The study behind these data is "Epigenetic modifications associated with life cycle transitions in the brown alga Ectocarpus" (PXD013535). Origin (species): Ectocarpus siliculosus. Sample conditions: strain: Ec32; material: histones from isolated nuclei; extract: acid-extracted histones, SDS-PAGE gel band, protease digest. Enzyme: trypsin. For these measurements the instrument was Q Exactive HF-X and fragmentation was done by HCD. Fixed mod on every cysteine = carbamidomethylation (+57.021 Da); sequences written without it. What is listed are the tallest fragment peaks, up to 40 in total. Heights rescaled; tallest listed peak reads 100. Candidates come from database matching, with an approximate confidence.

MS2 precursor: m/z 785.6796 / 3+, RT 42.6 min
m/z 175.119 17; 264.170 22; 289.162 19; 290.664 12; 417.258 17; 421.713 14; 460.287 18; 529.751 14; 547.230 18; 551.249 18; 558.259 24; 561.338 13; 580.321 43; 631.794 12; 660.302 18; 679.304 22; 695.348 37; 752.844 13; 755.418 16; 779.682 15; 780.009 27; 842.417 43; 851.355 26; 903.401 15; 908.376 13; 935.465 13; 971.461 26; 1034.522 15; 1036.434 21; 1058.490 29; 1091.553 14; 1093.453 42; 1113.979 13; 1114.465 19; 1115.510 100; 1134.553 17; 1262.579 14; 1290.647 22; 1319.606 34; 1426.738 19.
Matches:
  KSGYN[Deamidated]GAGDGQGFGSEFDYKNR | highly likely
Error: -1.3 ppm
Matched intensity: 77%
From protein: Imm downregulated 23 (Esi_0085_0010, D7G7Q2)
Residues: 162-183
Fragment annotation:
- 175.119: y1
- 289.162: y2
- 290.664: y4^2
- 417.258: y3
- 421.713: y6^2
- 529.751: y8^2
- 547.230: b12^2
- 551.249: b5
- 558.259: y9^2
- 580.321: y4
- 631.794: y10^2
- 660.302: y11^2
- 679.304: b7
- 695.348: y5
- 752.844: y13^2
- 779.682: precursor-H2O^3
- 780.009: precursor-NH3^3
- 842.417: y6
- 851.355: b9
- 908.376: b10
- 971.461: y7
- 1036.434: b11
- 1058.490: y8
- 1093.453: b12
- 1113.979: y21^2
- 1115.510: y9
- 1262.579: y10
- 1319.606: y11